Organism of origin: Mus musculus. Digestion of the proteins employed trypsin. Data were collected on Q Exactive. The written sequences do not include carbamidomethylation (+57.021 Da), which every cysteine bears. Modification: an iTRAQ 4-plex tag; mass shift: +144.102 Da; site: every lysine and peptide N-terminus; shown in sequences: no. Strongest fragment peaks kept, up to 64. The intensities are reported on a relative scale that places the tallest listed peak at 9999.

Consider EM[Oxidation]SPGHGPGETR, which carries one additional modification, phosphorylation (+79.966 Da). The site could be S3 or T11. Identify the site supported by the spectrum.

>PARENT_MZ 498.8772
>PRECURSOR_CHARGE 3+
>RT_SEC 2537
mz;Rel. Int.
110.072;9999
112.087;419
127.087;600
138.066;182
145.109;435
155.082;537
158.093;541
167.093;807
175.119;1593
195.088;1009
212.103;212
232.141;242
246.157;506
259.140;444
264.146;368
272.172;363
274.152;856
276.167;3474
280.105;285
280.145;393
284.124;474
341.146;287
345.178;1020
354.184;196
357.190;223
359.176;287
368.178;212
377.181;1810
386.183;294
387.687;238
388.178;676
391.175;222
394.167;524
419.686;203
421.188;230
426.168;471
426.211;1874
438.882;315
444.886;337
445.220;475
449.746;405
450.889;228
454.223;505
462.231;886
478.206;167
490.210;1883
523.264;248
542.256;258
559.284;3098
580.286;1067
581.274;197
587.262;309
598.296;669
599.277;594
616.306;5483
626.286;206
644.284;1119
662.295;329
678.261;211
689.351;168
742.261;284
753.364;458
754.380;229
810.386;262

Checked against y2 at 276.167, y5 at 559.284 and y6 at 616.306: S3 fits, no fit for T11. The modification lies on S3, hence EM[Oxidation]S[Phospho]PGHGPGETR.

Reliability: 99%
Assignments:
- 110.072: Imm-H
- 112.087: Imm-R-NH3
- 127.087: int. PG-CO
- 145.109: whole tag
- 155.082: int. PG
- 158.093: y1-NH3
- 167.093: int. GH-CO
- 175.119: y1
- 195.088: int. GH
- 212.103: int. GPG
- 246.157: a1
- 259.140: y2-NH3
- 274.152: b1
- 276.167: y2
- 280.145: y5++
- 284.124: int. PGE
- 341.146: int. GPGE
- 357.190: b2-CH4SO
- 368.178: y7-H2O++
- 391.175: b6-H3PO4++
- 419.686: b7-H3PO4++
- 421.188: b2
- 445.220: y9-H2O++
- 454.223: y9++
- 462.231: y4
- 490.210: b3-H3PO4
- 542.256: y5-NH3
- 559.284: y5
- 587.262: b4-H3PO4
- 598.296: y6-H2O
- 599.277: y6-NH3
- 616.306: y6
- 644.284: b5-H3PO4
- 678.261: b5-CH4SO
- 742.261: b5
- 753.364: y7
- 810.386: y8